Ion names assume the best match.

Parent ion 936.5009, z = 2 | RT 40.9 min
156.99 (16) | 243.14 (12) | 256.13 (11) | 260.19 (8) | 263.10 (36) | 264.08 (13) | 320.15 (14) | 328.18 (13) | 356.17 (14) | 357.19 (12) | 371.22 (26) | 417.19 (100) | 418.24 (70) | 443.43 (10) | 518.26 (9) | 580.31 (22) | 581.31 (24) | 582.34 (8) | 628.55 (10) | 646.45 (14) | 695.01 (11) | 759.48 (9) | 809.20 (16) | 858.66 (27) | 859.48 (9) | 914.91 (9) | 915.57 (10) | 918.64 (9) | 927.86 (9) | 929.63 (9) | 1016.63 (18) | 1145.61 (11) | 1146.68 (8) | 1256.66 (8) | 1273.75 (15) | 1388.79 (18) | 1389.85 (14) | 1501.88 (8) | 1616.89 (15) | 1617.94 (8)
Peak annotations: 260.19 y2+ | 518.26 y4+ | 646.45 y5+ | 759.48 y6+ | 929.63 y8+ | 1016.63 y9+ | 1145.61 y10+ | 1273.75 y11+ | 1388.79 y12+ | 695.01 y12++ | 1501.88 y13+ | 1616.89 y14+ | 809.20 y14++ | 156.99 b1+ | 256.13 b2+ | 371.22 b3+ | 243.14 y2-NH3+ | 1256.66 y11-NH3+ | 628.55 y11-H2O++ | 581.31 b5-H2O+ | 858.66 y7+ or y15++ | 927.86 p-H2O++ | 582.34 b5-H2O+ M+1 | 1146.68 y10+ M+1 | 1389.85 y12+ M+1 | 1617.94 y14+ M+1
Call: (+43.01)-LVDLDQESAVLKEELK, probability 75%

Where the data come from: An anaerobic enrichment culture dominated by Acetobacterium wieringae (with a minor Comamonas sp.) was grown on H2/bicarbonate with or without isoprene to find proteins involved in isoprene reduction to methylbutene. Label-free comparative metaproteomics of replicate cultures from both conditions was combined with metagenome-assembled genomes. Sample details: organism: enrichment culture (Acetobacterium wieringae and Comamonas sp.); material: cells; medium: H2/bicarbonate minimal medium; treatment: isoprene; time: 10 days. Proteins were digested with trypsin. Instrument: Orbitrap Fusion Lumos (fragmentation by HCD). Fragment tolerance: 0.5 m/z.